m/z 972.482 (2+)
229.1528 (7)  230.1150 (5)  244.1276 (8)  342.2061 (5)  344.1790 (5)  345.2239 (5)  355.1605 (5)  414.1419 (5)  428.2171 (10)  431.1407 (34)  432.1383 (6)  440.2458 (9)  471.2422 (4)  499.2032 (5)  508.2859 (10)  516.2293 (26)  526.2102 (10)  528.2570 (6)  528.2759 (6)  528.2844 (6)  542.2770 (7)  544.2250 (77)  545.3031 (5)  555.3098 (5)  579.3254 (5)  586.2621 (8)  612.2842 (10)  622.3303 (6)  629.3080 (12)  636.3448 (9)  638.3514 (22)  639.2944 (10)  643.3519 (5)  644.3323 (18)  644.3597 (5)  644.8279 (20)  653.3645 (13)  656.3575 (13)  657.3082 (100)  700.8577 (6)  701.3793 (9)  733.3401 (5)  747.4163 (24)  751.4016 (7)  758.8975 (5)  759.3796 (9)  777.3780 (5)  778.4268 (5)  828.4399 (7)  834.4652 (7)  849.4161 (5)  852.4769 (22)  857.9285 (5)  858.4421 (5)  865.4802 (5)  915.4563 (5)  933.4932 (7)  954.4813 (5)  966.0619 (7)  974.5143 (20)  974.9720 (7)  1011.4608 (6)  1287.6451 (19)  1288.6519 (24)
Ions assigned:
m/z 345.2239: y3
m/z 508.2859: y4
m/z 579.3254: y5
m/z 747.4163: y7
m/z 933.4932: y8
m/z 1287.6451: y11
m/z 644.3323: y11^2
m/z 431.1407: b4
m/z 544.2250: b5
m/z 657.3082: b6
m/z 1011.4608: b9
m/z 526.2102: b5-H2O
m/z 639.2944: b6-H2O
m/z 516.2293: a5
m/z 355.1605: internal PEQ
m/z 471.2422: internal EDLL
m/z 644.8279: y11^2+i
m/z 1288.6519: y11+i
Assignment: DAEDLLPEQWPAAYLGR
Match confidence: 99%
Calculated monoisotopic mass: 1942.9425 Da
Backbone bonds with an ion: 8 of 16
Stretches of unproven order: D1-D4, P7-Q9, P11-A12, L15-R17

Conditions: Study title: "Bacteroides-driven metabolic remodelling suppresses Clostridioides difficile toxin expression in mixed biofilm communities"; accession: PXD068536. The analysed material came from Phocaeicola dorei CL02T00C15. The study asks how Bacteroides species change Clostridioides difficile toxin expression in mixed biofilms. Proteomics compares Phocaeicola (Bacteroides) dorei biofilms grown alone with biofilms co-cultured with C. difficile, three biological replicates each. Sample conditions: strain: CL02T00C15; medium: SAB+ broth. Peptides were generated by digestion with trypsin. Spectra from timsTOF Pro.